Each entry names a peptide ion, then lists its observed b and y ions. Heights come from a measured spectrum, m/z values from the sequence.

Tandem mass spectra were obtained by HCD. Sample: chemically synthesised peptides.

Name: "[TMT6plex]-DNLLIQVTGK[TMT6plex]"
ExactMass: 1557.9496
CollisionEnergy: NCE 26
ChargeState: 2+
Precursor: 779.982
x: [345.197, 376.276, 433.297, 459.240, 534.345, 572.324, 633.413, 685.408, 761.472, 798.492, 874.556, 926.551, 987.640, 1025.619, 1100.724, 1126.667, 1214.767]
rel_int: [39, 17, 39, 23, 76, 55, 50, 100, 97, 87, 72, 41, 37, 35, 9, 16, 20]
ion: ["b1", "y1", "y2", "b2", "y3", "b3", "y4", "b4", "y5", "b5", "y6", "b6", "y7", "b7", "y8", "b8", "y9"]

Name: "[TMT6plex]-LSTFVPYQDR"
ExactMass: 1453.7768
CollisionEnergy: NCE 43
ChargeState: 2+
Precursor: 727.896
x: [175.119, 290.146, 343.254, 418.204, 430.286, 531.334, 581.268, 678.321, 777.471, 924.457, 1025.505, 1112.537]
rel_int: [100, 8, 35, 6, 22, 41, 3, 11, 20, 4, 3, 9]
ion: ["y1", "y2", "b1", "y3", "b2", "b3", "y4", "y5", "b5", "y7", "y8", "y9"]

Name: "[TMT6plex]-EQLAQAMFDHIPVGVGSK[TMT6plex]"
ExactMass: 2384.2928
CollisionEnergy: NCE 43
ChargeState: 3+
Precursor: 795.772
x: [359.213, 376.276, 436.774, 463.308, 487.271, 520.329, 600.355, 619.398, 671.393, 676.419, 700.845, 775.488, 799.451, 870.488, 872.540, 985.624, 1001.529, 1005.519, 1148.597, 1263.624, 1400.683]
rel_int: [27, 32, 1, 22, 59, 71, 74, 14, 78, 60, 13, 20, 81, 82, 100, 2, 33, 1, 10, 60, 1]
ion: ["b1", "y1", "y7^2", "y2", "b2", "y3", "b3", "y4", "b4", "y5", "b10^2", "y6", "b5", "b6", "y7", "y8", "b7", "b17^2", "b8", "b9", "b10"]

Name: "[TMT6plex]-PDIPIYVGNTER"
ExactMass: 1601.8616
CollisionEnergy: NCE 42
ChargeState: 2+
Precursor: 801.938
x: [175.119, 304.162, 405.209, 442.250, 519.252, 555.334, 576.274, 652.387, 675.342, 765.471, 838.405, 928.534, 951.489, 1048.542, 1161.626]
rel_int: [25, 4, 3, 100, 2, 18, 4, 4, 2, 9, 3, 4, 1, 11, 11]
ion: ["y1", "y2", "y3", "b2", "y4", "b3", "y5", "b4", "y6", "b5", "y7", "b6", "y8", "y9", "y10"]

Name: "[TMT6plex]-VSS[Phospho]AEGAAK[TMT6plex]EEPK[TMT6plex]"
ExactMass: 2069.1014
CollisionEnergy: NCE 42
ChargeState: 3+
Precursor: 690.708
x: [329.239, 376.276, 416.271, 473.328, 544.839, 580.358, 602.371, 615.877, 644.387, 708.909, 731.414, 744.427]
rel_int: [47, 27, 17, 100, 8, 8, 12, 4, 14, 7, 13, 8]
ion: ["b1", "y1", "b2", "y2", "y5^2", "y6^2", "y3", "y7^2", "y8^2", "y9^2", "y4", "y10^2"]

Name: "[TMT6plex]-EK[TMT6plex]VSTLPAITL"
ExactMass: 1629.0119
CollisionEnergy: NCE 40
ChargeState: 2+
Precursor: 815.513
x: [132.102, 233.150, 359.213, 502.313, 514.324, 558.855, 607.381, 642.900, 699.442, 716.471, 815.539, 902.571, 1003.619, 1116.703, 1213.756, 1284.793]
rel_int: [4, 19, 5, 90, 2, 100, 20, 35, 2, 10, 8, 8, 15, 11, 1, 4]
ion: ["y1", "y2", "b1", "b5^2", "y5", "b6^2", "b7^2", "b8^2", "b9^2", "b2", "b3", "b4", "b5", "b6", "b7", "b8"]